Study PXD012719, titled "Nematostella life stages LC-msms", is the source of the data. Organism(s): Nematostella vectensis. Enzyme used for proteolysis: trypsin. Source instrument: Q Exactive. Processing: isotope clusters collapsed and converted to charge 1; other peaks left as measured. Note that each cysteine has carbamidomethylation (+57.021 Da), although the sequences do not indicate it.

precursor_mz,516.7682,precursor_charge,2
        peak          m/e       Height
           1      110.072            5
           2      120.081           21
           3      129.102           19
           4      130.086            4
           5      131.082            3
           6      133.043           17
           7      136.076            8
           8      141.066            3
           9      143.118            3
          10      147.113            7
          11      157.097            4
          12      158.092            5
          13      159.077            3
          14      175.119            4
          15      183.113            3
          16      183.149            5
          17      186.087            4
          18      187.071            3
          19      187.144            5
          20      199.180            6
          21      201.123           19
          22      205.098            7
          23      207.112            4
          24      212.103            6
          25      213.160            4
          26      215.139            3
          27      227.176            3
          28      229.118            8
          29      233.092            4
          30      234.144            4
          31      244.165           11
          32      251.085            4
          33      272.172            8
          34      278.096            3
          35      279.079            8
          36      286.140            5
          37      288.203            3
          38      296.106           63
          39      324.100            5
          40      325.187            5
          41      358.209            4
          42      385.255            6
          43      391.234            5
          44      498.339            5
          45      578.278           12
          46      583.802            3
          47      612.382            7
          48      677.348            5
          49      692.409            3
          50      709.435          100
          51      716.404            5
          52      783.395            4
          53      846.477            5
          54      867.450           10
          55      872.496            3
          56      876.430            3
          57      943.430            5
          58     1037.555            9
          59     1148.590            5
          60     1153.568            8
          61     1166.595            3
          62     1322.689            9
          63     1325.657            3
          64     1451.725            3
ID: CYPNILPR
Estimated probability: 0.99
Other possibilities: -
Mods: only the fixed ones
Chemical formula: C46H73N13O12S
Calculated monoisotopic mass: 1031.5222 Da
Mass error: -0.4 ppm
Intensity explained: 48%
Measured neutral mass: 1031.522 Da
Peptide ends: one end was not made by the enzyme
Order taken from the database: none
Fragment matches:
m/z 133.043: a1
m/z 136.076: imm. Y
m/z 158.092: y1-NH3
m/z 175.119: y1
m/z 199.180: IL-CO internal
m/z 212.103: PN internal
m/z 227.176: IL internal
m/z 272.172: y2
m/z 296.106: a2
m/z 324.100: b2
m/z 325.187: PNI internal
m/z 385.255: y3
m/z 498.339: y4
m/z 612.382: y5
m/z 692.409: y6-NH3
m/z 709.435: y6
m/z 872.496: y7